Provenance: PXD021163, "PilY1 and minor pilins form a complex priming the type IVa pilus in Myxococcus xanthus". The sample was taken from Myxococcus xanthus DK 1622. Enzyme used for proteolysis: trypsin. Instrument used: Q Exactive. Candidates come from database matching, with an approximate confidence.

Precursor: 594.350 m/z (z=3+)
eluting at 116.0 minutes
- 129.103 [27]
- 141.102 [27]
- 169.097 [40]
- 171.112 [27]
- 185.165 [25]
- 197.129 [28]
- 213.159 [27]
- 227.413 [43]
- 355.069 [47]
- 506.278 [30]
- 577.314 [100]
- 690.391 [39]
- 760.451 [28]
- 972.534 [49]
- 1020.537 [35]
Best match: VAALEILVGGPAIASMIR - 90%
Explained intensity: 64%
Bond coverage: 5 of 17
Observed mass: 1780.028 Da
What each peak is: 506.278 y4, 577.314 y5, 690.391 y6, 972.534 y10, 171.112 b2, 141.102 int(PA-CO), 169.097 int(PA), 185.165 int(LV-CO), 213.159 int(LV)